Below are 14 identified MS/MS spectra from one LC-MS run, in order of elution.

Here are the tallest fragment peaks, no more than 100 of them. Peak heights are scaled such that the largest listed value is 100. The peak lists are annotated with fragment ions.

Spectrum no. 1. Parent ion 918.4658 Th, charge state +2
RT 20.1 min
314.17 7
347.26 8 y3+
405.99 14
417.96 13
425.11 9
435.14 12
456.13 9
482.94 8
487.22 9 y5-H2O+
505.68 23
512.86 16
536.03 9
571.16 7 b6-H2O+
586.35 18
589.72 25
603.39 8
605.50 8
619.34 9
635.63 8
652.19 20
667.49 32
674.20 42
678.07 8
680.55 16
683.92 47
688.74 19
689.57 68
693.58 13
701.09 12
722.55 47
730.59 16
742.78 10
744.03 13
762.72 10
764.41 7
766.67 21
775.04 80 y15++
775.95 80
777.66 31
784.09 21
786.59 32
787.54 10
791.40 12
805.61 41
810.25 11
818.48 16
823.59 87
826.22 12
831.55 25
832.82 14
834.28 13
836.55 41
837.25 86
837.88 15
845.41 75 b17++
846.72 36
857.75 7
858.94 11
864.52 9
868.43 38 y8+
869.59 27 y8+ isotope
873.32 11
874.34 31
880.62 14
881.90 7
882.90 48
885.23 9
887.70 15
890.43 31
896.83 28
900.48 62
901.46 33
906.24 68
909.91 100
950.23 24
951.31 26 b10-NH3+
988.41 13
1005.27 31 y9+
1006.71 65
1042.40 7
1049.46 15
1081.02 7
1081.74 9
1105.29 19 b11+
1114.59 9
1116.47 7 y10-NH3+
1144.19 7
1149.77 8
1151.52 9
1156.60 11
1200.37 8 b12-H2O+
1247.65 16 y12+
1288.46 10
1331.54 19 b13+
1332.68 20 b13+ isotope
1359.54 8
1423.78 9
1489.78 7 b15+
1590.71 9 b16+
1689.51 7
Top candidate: TADGDEGGKHHLISATVK
Match probability: 0.98
Formula: C77H126N24O28 | Observed mass: 1834.917 Da

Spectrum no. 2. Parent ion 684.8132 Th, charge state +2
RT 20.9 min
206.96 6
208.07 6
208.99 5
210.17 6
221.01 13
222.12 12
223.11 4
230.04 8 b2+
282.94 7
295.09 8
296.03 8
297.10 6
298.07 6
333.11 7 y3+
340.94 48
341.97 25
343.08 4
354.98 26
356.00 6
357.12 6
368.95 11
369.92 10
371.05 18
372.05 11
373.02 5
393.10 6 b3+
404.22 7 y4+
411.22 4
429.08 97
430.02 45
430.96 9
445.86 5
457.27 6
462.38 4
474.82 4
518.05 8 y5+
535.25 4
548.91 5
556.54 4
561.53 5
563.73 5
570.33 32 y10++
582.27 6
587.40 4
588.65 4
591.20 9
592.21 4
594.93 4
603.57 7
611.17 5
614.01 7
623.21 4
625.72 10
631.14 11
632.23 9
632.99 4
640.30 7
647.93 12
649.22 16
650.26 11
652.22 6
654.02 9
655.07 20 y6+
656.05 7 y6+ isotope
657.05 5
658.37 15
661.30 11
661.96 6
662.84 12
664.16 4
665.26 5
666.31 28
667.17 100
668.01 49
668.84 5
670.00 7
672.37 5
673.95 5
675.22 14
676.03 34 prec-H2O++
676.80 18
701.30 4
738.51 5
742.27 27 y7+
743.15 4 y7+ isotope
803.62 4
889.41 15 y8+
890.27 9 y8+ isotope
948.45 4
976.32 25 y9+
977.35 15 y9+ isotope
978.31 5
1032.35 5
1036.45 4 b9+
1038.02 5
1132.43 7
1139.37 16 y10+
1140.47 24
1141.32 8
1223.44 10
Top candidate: TQYSFSHNAGEK
Match probability: 0.99
Formula: C59H85N17O21 | Observed mass: 1367.612 Da

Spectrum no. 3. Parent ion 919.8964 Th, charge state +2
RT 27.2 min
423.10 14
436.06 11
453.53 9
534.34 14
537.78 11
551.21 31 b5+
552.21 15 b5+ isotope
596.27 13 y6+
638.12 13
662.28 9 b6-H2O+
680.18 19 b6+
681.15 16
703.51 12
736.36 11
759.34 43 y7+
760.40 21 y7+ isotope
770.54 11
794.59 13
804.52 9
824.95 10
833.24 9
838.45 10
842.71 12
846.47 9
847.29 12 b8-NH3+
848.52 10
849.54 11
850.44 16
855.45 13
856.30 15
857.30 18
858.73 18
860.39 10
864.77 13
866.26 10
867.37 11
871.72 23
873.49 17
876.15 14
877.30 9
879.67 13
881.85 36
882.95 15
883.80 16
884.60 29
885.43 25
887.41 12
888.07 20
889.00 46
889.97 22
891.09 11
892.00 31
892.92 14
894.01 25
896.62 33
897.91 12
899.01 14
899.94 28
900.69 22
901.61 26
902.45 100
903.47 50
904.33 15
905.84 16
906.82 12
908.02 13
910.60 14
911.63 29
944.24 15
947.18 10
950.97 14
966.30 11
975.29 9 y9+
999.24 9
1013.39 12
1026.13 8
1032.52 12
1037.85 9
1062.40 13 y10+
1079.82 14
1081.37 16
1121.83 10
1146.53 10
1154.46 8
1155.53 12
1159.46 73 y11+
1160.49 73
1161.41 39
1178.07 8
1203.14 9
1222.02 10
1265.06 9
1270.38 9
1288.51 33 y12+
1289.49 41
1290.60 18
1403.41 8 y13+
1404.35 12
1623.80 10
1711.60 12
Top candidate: KSGYDEPSSEYGSGYGR
Match probability: 0.99
Formula: C78H111N21O31 | Observed mass: 1837.778 Da

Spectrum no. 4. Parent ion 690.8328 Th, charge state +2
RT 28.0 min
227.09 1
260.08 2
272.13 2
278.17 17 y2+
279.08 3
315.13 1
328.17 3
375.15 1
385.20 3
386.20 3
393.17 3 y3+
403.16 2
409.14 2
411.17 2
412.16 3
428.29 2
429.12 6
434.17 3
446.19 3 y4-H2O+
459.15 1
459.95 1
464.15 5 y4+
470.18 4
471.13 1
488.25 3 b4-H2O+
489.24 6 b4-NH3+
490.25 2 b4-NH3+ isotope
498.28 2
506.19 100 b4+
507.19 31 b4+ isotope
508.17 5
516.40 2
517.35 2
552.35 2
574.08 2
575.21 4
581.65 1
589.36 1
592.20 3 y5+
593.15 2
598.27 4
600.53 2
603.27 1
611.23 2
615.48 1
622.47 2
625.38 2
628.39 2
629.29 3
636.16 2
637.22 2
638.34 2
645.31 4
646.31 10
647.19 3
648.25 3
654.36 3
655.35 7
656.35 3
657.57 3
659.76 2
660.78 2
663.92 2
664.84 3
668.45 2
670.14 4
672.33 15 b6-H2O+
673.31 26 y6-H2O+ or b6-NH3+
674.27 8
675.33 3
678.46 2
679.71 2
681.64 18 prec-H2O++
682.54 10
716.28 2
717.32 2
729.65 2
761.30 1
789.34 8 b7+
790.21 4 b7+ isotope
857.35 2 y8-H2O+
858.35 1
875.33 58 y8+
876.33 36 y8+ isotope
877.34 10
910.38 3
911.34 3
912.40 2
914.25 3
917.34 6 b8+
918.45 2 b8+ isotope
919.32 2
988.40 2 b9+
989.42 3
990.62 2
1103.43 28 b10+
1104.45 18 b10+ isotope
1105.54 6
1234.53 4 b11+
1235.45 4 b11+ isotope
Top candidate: RFSDPSVQADMK
Match probability: 0.99
Formula: C58H93N17O20S | Observed mass: 1379.651 Da

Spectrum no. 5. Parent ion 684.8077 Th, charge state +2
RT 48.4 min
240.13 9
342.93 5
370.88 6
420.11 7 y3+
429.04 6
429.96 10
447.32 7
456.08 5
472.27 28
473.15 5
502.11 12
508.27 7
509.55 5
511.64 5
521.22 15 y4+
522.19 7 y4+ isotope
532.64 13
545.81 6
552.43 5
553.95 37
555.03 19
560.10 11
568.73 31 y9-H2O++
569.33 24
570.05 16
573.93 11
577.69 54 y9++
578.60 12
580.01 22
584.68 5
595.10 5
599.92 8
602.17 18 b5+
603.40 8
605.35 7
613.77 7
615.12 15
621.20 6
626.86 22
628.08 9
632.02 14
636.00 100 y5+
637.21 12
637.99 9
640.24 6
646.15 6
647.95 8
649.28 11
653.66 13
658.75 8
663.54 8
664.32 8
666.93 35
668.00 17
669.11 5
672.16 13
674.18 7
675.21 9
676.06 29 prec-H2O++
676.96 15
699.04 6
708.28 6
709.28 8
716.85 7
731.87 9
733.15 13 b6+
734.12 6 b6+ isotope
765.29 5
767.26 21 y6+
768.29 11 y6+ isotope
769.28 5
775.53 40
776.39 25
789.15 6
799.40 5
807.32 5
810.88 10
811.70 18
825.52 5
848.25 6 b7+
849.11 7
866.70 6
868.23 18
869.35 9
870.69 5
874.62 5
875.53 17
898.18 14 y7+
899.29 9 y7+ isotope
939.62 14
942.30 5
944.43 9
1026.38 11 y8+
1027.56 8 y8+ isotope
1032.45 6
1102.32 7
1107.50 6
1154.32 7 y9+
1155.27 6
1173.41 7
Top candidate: TIQQMMDTMNR
Match probability: 0.99
Formula: C53H93N17O19S3 | Observed mass: 1367.601 Da

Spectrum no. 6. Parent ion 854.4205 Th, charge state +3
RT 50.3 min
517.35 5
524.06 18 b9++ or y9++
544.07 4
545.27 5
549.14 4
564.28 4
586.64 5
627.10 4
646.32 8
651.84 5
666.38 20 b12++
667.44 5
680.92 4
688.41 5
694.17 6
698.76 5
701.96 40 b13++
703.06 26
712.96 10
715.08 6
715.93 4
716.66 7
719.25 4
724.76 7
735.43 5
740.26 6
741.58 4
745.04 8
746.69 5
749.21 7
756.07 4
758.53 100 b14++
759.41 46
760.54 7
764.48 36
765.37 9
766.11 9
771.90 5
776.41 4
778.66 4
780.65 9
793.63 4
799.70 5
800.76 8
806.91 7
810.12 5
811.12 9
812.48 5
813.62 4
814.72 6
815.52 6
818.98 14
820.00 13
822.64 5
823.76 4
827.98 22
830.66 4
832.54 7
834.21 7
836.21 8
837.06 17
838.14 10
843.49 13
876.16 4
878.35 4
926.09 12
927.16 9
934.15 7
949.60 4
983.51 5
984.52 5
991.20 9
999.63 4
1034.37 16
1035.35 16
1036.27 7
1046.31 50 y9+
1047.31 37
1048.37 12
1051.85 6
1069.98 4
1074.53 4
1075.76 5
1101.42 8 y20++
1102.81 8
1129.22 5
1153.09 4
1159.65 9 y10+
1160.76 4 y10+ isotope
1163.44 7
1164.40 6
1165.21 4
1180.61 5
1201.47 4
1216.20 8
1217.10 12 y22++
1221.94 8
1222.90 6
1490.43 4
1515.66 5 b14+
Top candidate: EETRDFLGVGVQALC[+57.0215]SSSIHGWI
Match probability: 0.90
Formula: C112H173N31O36S | Observed mass: 2560.240 Da

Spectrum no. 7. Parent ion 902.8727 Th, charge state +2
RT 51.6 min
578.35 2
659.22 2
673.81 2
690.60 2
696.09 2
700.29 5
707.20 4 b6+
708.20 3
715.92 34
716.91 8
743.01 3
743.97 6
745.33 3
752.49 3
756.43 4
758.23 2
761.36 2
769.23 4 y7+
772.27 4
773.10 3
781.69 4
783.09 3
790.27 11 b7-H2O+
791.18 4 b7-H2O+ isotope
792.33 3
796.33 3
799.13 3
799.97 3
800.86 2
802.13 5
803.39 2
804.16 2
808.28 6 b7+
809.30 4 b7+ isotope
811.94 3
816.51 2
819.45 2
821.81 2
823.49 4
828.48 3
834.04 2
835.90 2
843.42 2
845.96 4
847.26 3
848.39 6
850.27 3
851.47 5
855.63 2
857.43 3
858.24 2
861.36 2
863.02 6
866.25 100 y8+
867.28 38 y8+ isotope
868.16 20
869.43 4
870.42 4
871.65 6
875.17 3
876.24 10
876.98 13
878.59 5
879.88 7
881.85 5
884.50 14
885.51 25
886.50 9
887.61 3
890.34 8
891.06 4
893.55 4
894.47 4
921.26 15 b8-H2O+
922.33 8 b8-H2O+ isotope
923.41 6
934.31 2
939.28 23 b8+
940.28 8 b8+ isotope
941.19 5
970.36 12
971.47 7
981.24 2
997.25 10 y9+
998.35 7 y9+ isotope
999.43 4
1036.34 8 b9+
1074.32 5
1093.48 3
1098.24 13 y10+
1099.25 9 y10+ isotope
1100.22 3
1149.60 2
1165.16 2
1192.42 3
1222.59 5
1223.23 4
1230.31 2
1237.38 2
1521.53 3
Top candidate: LFEDAMTMPGGM[+15.9949]GEM[+15.9949]R
Match probability: 0.99
Formula: C73H117N19O26S4 | Observed mass: 1803.731 Da

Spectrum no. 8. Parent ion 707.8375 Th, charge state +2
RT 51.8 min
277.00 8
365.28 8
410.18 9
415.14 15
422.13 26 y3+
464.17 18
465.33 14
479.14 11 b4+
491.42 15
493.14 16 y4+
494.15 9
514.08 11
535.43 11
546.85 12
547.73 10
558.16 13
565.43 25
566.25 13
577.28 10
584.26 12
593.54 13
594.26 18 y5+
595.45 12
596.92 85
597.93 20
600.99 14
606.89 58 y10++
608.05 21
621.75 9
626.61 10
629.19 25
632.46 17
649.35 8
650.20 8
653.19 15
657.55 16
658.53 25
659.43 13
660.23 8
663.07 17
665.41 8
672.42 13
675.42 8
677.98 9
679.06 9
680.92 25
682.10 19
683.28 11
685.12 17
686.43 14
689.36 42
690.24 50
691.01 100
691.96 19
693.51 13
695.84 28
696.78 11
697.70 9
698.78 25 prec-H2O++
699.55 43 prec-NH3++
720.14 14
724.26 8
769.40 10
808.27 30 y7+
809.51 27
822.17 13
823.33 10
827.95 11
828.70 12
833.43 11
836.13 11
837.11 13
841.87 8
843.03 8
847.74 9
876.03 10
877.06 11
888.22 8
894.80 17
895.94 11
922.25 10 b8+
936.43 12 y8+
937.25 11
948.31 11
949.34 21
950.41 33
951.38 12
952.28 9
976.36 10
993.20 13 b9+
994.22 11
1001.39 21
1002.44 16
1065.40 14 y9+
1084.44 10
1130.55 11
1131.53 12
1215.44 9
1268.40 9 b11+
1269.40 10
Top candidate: AMFEQVDTAFQK
Match probability: 0.99
Formula: C63H95N15O20S | Observed mass: 1413.660 Da

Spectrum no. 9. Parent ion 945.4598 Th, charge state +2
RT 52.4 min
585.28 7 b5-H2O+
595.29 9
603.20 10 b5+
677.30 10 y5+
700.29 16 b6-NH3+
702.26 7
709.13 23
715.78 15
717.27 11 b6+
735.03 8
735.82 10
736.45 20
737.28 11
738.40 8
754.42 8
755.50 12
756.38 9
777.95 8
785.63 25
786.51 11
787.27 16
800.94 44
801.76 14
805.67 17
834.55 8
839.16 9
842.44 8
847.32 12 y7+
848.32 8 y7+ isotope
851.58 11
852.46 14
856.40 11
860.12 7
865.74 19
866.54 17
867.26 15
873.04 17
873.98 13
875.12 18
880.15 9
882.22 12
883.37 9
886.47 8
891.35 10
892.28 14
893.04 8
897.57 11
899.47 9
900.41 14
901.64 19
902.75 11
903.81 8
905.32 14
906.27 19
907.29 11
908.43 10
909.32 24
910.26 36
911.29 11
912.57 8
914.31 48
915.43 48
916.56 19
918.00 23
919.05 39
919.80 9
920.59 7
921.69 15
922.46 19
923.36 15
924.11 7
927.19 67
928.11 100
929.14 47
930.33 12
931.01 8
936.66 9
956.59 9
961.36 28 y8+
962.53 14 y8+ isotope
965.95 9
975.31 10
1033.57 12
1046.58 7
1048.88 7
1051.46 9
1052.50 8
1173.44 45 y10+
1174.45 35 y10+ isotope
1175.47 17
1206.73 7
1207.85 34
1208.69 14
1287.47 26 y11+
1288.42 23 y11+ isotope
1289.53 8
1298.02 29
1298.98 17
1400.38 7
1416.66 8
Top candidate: KTMEINPDNGIMEELR
Match probability: 0.90
Formula: C78H132N22O28S2 | Observed mass: 1888.905 Da

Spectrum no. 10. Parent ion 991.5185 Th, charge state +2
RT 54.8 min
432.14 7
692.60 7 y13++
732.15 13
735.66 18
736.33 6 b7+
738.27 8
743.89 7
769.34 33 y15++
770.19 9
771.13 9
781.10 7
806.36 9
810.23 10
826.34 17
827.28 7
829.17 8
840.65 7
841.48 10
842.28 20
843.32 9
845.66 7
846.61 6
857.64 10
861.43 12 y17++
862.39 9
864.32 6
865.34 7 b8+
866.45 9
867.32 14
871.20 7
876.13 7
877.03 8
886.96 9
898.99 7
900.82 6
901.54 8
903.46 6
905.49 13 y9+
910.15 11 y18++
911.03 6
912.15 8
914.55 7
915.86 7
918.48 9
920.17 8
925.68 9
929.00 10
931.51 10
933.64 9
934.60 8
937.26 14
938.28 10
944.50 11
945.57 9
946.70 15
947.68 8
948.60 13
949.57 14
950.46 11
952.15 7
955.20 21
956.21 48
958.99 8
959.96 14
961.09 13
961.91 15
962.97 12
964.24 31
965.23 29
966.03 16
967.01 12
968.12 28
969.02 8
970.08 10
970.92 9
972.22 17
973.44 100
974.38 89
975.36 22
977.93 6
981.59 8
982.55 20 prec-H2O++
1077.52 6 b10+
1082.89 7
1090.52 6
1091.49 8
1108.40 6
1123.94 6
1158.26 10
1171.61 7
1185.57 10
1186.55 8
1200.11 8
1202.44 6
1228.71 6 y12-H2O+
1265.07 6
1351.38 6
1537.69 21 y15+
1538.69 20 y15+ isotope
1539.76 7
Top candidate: YPALPGHEIVGEVTEVGSK
Match probability: 0.90
Formula: C89H140N22O29 | Observed mass: 1981.022 Da

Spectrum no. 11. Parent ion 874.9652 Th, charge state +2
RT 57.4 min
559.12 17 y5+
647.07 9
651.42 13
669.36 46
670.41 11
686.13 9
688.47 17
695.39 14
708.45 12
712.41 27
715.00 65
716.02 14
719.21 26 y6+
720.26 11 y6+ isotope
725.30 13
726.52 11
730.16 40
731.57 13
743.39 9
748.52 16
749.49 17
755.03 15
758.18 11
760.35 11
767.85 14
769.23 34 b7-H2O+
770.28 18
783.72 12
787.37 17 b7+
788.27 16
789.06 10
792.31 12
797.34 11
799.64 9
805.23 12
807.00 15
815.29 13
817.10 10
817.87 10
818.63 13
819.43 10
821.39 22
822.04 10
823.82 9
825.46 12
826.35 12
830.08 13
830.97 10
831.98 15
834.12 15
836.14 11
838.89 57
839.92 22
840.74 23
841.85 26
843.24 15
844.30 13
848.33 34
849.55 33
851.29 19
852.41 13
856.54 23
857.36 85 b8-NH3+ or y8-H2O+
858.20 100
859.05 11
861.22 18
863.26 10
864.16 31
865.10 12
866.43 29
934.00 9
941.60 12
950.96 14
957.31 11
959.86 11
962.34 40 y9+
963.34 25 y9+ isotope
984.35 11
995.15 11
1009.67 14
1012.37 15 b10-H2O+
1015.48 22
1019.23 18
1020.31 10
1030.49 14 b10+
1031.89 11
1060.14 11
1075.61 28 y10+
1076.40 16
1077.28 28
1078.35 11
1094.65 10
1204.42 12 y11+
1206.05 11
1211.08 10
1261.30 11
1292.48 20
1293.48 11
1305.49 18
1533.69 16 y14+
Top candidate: SKIESELSGVC[+57.0215]ASILR
Match probability: 0.99
Formula: C73H129N21O26S | Observed mass: 1747.916 Da

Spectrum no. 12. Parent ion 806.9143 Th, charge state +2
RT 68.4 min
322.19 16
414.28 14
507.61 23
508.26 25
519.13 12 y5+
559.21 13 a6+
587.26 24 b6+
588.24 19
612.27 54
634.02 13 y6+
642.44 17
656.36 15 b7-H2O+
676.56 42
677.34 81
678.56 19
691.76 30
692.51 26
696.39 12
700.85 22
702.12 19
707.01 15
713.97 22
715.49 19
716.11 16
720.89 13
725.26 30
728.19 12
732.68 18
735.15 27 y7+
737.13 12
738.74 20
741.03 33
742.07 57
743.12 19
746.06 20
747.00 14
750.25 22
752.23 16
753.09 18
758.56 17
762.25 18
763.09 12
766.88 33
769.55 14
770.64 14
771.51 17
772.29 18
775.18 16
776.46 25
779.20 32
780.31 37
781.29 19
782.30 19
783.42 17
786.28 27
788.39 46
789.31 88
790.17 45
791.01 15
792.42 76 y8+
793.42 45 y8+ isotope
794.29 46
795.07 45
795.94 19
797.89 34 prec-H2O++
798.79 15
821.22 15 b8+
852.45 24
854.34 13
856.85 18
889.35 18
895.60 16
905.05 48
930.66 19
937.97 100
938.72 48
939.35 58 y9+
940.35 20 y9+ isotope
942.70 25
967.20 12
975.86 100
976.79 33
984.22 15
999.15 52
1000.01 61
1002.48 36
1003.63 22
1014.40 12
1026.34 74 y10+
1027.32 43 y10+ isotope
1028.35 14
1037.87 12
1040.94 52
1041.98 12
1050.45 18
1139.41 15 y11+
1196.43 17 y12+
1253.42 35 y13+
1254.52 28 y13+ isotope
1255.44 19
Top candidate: LFVGGLSFGTDDGSLK
Match probability: 0.99
Formula: C73H113N17O24 | Observed mass: 1611.814 Da

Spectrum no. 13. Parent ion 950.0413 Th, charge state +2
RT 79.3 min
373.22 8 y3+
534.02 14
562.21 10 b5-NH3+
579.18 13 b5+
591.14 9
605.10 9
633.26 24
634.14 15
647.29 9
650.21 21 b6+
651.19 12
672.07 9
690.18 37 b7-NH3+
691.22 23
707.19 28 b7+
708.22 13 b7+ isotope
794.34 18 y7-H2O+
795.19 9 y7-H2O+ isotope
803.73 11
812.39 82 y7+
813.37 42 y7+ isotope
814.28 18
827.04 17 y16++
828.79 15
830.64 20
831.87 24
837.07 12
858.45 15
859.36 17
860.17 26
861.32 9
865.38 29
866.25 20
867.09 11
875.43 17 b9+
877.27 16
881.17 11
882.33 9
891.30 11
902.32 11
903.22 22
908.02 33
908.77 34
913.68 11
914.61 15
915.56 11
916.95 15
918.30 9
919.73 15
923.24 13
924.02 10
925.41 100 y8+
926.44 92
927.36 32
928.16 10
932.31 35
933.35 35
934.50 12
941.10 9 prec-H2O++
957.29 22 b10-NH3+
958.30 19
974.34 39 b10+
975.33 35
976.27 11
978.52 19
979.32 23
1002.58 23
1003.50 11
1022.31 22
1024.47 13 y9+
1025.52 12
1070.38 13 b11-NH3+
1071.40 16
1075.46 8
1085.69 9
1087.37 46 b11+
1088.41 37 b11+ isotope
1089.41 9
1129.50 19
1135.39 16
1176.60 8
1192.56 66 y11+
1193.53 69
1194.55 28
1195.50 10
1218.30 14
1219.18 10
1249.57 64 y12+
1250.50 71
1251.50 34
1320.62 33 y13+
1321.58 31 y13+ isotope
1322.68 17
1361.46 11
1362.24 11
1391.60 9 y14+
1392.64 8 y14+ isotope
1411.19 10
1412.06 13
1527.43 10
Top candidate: VFNFAAGPAVLPENVLLK
Match probability: 0.99
Formula: C91H143N21O23 | Observed mass: 1898.068 Da

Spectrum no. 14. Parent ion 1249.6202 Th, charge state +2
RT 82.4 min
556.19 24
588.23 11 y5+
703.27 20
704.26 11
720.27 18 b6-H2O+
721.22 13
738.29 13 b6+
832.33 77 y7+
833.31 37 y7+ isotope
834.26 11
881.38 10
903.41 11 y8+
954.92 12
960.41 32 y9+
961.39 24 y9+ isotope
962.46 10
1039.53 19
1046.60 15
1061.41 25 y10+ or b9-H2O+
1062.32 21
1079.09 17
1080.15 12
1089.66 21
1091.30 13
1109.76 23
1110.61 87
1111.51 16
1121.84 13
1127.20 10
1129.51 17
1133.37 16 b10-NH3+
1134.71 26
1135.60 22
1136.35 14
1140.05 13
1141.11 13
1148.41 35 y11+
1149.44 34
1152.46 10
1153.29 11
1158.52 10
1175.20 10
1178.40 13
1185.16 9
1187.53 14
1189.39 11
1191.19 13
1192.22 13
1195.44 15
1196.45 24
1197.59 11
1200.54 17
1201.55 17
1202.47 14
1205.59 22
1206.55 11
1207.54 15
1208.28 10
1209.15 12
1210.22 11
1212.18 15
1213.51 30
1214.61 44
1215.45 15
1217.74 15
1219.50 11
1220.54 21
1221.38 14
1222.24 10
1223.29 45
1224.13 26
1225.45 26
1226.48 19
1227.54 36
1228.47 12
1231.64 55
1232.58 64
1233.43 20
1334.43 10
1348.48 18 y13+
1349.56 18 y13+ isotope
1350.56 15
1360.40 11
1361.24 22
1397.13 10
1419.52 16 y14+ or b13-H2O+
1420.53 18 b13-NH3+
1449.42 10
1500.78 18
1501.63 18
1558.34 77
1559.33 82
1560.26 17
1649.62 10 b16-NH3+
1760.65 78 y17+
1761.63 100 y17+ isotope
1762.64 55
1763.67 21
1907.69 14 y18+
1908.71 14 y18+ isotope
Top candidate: QLTFTFPEDAVTSTGAPFWSAPK
Match probability: 0.99
Formula: C117H168N26O35 | Observed mass: 2497.226 Da

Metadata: Proteolytic enzyme: trypsin. Note that fragmentation was by CID. Fragment tolerance: 0.5 m/z.